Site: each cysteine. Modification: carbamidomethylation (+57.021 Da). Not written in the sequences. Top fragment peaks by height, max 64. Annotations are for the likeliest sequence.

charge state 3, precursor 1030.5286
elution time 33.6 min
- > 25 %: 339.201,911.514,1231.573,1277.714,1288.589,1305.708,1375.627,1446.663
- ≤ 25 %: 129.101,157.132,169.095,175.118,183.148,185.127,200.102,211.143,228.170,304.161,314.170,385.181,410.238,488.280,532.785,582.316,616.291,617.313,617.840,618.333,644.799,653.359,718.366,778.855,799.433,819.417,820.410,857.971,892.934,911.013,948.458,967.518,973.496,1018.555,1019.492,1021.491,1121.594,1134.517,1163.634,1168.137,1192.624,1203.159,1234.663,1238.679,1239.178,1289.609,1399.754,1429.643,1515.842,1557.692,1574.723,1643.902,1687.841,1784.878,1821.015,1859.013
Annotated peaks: 175.118 y1 +R, 304.161 y2 +E, 488.280 y4 +AI, 617.313 y5 +E, 718.366 y6 +T, 819.417 y7 +T, 948.458 y8 +E, 1019.492 y9 +A, 1134.517 y10 +D, 1231.573 y11 +P, 616.291 y11^2, 1288.589 y12 +G, 644.799 y12^2, 1375.627 y13 +S, 1446.663 y14 +A, 1574.723 y15 +Q, 1784.878 y17 +PL, 892.934 y17^2, 185.127 b2 +IA, 314.170 b3 +E, 799.433 b7, 967.518 b9 +PA, 532.785 b10^2 +P, 1163.634 b11 +V, 582.316 b11^2, 1234.663 b12 +A, 617.840 b12^2, 1305.708 b13 +A, 653.359 b13^2, 1515.842 b15 +PL, 1643.902 b16 +Q, 857.971 b17^2 +A, 1859.013 b19 +SG, 1429.643 y14-17, 1557.692 y15-17, 778.855 y15-18^2, 157.132 a2, 1277.714 a13, 169.095 int(PA), 183.148 int(PL-28), 200.102 int(QA), 211.143 int(PL), 339.201 int(PLQ), 410.238 int(APLQ)
Best hit: IAELESRPAPVAAPLQASGPDAETTEAIER
Conf.: 99%
Formula: C132H217N37O48
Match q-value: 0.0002
Neutral mass: 3088.564 Da
Residues whose order the peaks leave open: I1-A2, L4-R7, P8-A9, P14-L15, A27-I28

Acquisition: Ex vivo fecal microbiota cultured with drugs; proteins trypsin-digested; label-free nanoLC-MS/MS on C18 tip column, 1 h gradient, Orbitrap Exploris 480, DDA top-15 HCD. Recorded for this sample: organism: human gut metagenome; material: feces (ex vivo cultured gut microbiota). Digestion was done with trypsin. Instrument = Orbitrap Exploris 480; fragmentation = HCD.